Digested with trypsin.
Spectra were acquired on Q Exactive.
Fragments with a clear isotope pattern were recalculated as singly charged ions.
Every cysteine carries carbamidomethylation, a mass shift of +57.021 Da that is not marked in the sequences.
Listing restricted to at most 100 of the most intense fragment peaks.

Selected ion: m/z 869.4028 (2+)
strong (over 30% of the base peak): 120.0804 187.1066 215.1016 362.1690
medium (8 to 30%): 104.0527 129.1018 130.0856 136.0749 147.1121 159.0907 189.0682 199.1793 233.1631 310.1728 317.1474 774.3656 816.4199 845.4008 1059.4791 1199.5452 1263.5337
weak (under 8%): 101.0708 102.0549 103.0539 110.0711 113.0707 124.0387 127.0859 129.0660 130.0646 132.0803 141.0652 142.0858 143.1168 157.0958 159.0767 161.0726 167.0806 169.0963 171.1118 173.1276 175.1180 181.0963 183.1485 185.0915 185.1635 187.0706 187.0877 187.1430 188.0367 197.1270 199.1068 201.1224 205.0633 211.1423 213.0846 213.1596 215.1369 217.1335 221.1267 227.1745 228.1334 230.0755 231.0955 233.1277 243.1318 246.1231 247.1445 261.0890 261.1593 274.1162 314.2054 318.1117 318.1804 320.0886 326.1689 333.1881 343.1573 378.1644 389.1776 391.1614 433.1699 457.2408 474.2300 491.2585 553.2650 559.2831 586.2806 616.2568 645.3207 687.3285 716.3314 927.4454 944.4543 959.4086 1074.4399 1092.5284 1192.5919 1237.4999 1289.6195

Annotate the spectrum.
147.1121 (y(1) +K), 310.1728 (y(2) +Y), 457.2408 (y(3) +F), 586.2806 (y(4) +E), 687.3285 (y(5) +T), 774.3656 (y(6) +S), 845.4008 (y(7) +A), 944.4543 (y(8) +V), 1059.4791 (y(9) +D), 1263.5337 (y(11) +GM[+15.9949]), 215.1016 (b(2) +DV), 362.1690 (b(3) +F), 129.1018 (y(1)-H2O), 130.0856 (y(1)-NH3), 927.4454 (y(8)-NH3), 1199.5452 (y(11)-CH4SO), 187.1066 (a(2)), 141.0652 (int. AS-H2O), 143.1168 (int. LG-CO), 159.0767 (int. AS), 171.1118 (int. LG), 205.0633 (int. GM[+15.9949]), 213.0846 (int. TE-H2O), 231.0955 (int. TE), 233.1631 (int. FL-CO), 261.1593 (int. FL), 318.1804 (int. FLG), 320.0886 (int. GM[+15.9949]D), 378.1644 (int. TEF), 433.1699 (int. LGM[+15.9949]D), 102.0549 (E immonium), 104.0527 (M immonium), 120.0804 (F immonium), 136.0749 (Y immonium)

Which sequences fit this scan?
DVFLGM[+15.9949]DVASTEFYK
Reliability: very high, 99%

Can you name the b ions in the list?
b2 and b3.

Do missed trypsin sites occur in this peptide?
Missed sites: 0.